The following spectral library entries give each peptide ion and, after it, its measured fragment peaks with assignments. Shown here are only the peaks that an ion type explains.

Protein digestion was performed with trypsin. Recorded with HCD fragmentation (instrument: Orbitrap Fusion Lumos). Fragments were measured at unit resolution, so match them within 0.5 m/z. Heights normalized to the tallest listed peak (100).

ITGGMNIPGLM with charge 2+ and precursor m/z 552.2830
150.24 13 y1
187.19 8 a2
215.13 7 b2
246.20 4 y2-NH3
263.19 21 y2
320.24 6 y3
417.28 100 y4
418.23 19 y4 M+1
460.29 5 b5
530.34 9 y5
546.31 10 a6
556.36 18 b6-H2O
557.32 34 b6-NH3
558.29 8 b6-NH3 M+1
574.32 47 b6
575.27 13 b6 M+1
659.40 11 a7
669.43 12 b7-H2O
670.39 18 b7-NH3
671.36 7 b7-NH3 M+1
687.37 42 b7
688.37 15 b7 M+1
813.51 7 a9
823.52 4 b9-H2O
824.44 11 b9-NH3
825.41 4 b9-NH3 M+1
841.45 37 b9
842.43 20 b9 M+1
926.61 4 a10
954.59 10 b10
955.54 5 b10 M+1
Match probability: 0.99

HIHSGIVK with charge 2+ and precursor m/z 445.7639
223.17 91 a2
228.13 5 y2-H2O
246.19 23 y2
251.21 46 b2
370.22 18 b3-H2O
377.43 10 y7++
416.30 10 y4
436.79 5 p-H2O++
503.38 24 y5
514.33 5 b5-H2O
532.29 26 b5
533.30 12 b5 M+1
617.38 24 a6
622.43 8 y6-H2O
640.42 100 y6
641.42 41 y6 M+1
645.42 45 b6
646.38 20 b6 M+1
716.46 6 a7
744.50 23 b7
745.47 10 b7 M+1
753.49 35 y7
754.48 18 y7 M+1
Match probability: 0.99

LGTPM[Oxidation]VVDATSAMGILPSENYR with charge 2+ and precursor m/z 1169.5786
452.22 12 y3
587.56 7 a6
696.38 11 b7-H2O
748.29 10 y6-NH3
765.34 100 y6
766.30 21 y6 M+1
878.46 38 y7
879.51 13 y7 M+1
1048.56 28 y9
1070.50 8 b11-H2O
1113.37 12 y21++
1179.67 16 y10
1250.64 7 y11
1329.63 8 b14-H2O
1337.75 28 y12
1338.76 14 y12 M+1
1438.75 22 y13
1439.74 20 y13 M+1
1442.69 7 b15-H2O
1509.86 20 y14
1510.81 14 y14 M+1
1624.83 63 y15
1625.81 28 y15 M+1
1723.93 44 y16
1724.95 14 y16 M+1
1823.06 25 y17
1823.92 8 y17 M+1
Match probability: 0.99

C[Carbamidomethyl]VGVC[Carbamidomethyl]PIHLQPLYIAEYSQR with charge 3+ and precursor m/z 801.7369
232.13 91 a2
260.11 24 b2
317.12 27 b3
388.19 9 a4
553.34 10 y4
582.93 9 b10++
664.34 10 y5-H2O
682.33 21 y5
683.39 11 y5 M+1
753.32 48 y6
754.41 11 y6 M+1
809.68 32 y13++
866.50 32 y7
867.36 9 y7 M+1
905.55 19 y15-H2O++ or b8-H2O
914.78 34 y15++
994.76 34 y16++
1029.56 30 y8
1030.61 15 y8 M+1
1072.85 100 y18++
1164.61 10 b10
1165.70 7 b10 M+1
1239.69 91 y10
1240.66 46 y10 M+1
1350.79 7 y11-NH3
1367.69 28 y11
1368.70 26 y11 M+1
1480.84 31 y12
1481.86 15 y12 M+1
1617.96 17 y13
1618.87 12 y13 M+1
Match probability: 0.99

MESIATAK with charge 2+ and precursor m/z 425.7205
201.15 9 y2-NH3
218.24 19 y2
233.15 56 a2
261.09 25 b2
301.28 4 y3-H2O
319.27 27 y3
330.17 8 b3-H2O
348.21 7 b3
372.30 9 y4-H2O
390.28 34 y4
391.22 8 y4 M+1
503.35 14 y5
572.38 10 y6-H2O
590.41 100 y6
591.38 37 y6 M+1
686.34 4 b7-H2O
701.44 21 y7-H2O
719.44 66 y7
720.43 30 y7 M+1
Match probability: 0.99

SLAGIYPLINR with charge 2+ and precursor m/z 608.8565
173.11 64 a2
175.17 12 y1
201.19 36 b2
272.16 14 b3
289.14 11 y2
311.20 20 b4-H2O
329.17 28 b4
388.48 9 y6++
402.24 10 y3
442.28 11 b5
515.46 9 y4
595.37 9 y5-NH3
612.42 86 y5
613.41 29 y5 M+1
775.48 100 y6
776.46 43 y6 M+1
888.54 24 y7
889.55 16 y7 M+1
945.57 58 y8
946.56 28 y8 M+1
1016.62 63 y9
1017.59 37 y9 M+1
Match probability: 0.99